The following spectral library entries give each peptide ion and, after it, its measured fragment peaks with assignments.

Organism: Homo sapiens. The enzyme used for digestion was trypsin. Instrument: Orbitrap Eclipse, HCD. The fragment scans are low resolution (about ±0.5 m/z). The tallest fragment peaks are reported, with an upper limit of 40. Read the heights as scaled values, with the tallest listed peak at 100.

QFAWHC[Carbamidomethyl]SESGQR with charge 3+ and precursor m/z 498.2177
102.14 28
129.14 37
130.01 21
131.08 50
147.10 19
159.11 100 imm. W
187.06 25
204.09 25
230.08 18
231.07 39
288.15 24
312.63 55
351.17 42
441.70 20
447.22 31 y4
448.21 17
465.28 56
466.26 20
480.71 40 y8 2+
488.21 23
488.84 34
492.41 38 parent-H2O 3+
502.78 33
573.91 23 y9 2+
578.37 58
579.31 28
609.33 27 y10 2+
663.38 29 y6
670.36 20 b5
690.28 18
707.38 94
708.36 40
722.35 40
823.36 48 y7
824.29 26 y7 M+1
836.42 85
837.45 45
882.48 20
893.46 74
894.50 49
Posterior probability: 99%

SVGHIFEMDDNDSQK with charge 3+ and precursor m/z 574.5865
130.02 7 y1-NH3
139.99 9
147.12 11 y1
157.98 7
159.11 9 a2
185.15 23
195.06 8
203.14 19
213.04 22
231.08 28
248.17 33
278.13 9
296.12 12 y5 2+
314.13 16
361.18 16
407.11 19
420.40 7
425.17 16
443.19 23
450.94 15
459.96 9
474.33 17
492.51 10
538.89 20
542.20 10
547.87 11
556.71 7
589.35 62
590.37 19
671.38 7 y11 2+
688.41 100
689.46 25
706.27 6 y6
770.40 13 b7
799.45 14
817.53 62 y14 2+
818.51 16
821.38 9 y7
918.56 73
919.50 22
Posterior probability: 95%